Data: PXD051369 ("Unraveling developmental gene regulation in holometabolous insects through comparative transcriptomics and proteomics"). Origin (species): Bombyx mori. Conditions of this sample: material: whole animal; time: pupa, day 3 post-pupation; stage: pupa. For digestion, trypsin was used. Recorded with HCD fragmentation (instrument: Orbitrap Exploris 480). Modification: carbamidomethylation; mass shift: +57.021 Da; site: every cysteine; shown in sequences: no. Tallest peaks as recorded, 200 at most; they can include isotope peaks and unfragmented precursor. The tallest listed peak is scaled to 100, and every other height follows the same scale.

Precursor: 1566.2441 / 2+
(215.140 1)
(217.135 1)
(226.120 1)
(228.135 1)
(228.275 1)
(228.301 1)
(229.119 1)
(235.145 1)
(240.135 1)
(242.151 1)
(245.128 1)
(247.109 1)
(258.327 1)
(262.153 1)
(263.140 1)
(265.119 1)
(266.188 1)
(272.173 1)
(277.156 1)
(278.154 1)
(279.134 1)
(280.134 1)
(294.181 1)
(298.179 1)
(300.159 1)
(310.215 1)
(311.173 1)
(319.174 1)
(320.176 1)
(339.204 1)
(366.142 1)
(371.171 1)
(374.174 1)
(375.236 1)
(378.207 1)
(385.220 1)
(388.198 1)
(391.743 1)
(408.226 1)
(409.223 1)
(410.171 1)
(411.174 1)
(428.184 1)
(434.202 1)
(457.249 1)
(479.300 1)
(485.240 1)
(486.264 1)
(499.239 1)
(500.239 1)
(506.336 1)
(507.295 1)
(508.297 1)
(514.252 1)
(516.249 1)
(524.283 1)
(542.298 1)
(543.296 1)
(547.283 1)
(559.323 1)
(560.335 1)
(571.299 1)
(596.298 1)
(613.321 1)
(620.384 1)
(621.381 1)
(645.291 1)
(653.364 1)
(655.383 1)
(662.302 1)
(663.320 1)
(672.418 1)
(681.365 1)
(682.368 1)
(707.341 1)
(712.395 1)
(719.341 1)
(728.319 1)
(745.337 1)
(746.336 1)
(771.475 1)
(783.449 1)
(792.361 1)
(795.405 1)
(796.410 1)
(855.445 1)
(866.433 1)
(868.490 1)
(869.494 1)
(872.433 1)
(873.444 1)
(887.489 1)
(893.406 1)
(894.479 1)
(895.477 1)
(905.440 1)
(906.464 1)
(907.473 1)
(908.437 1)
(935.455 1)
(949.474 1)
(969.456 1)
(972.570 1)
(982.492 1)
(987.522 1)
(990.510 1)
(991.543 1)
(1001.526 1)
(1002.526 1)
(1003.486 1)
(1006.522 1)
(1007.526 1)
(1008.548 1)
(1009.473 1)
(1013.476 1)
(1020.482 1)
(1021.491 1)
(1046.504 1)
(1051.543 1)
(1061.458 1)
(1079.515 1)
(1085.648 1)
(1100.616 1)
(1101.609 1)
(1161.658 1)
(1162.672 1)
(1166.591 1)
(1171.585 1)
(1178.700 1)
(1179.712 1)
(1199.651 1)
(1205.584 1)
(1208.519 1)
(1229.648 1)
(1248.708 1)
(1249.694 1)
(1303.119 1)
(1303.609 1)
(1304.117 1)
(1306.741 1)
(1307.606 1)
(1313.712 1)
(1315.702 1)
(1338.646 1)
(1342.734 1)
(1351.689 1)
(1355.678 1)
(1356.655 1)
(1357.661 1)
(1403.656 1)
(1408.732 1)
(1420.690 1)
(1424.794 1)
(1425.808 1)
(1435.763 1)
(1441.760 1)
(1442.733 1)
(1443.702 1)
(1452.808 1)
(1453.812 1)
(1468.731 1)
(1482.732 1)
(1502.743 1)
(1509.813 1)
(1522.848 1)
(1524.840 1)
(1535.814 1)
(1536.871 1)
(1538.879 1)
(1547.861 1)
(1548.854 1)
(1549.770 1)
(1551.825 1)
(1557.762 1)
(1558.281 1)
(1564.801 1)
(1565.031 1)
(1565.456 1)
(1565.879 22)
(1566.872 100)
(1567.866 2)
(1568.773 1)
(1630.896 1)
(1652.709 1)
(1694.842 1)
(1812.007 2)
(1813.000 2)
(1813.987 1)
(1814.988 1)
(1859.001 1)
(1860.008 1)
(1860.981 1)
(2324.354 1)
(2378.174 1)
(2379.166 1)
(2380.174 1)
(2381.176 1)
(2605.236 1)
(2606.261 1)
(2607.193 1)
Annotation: y2 +MK = 278.154, y8 = 1051.543, y11 +LRD = 1435.763, y16^2+ = 1046.504, y21 = 2605.236, y21^2+ = 1303.119, b2 +YT = 265.119, b3 +Y = 428.184, b2-H2O = 247.109, b3-H2O = 410.171, b6-H2O = 707.341, b3-H2O 13C = 411.174, y21^2+ 13C = 1303.609, y21^2+ 13C2 = 1304.117, y21 13C = 2606.261
ID: YTYVPTSLDMYTTCLRDPVFWMIMK (confidence 60%)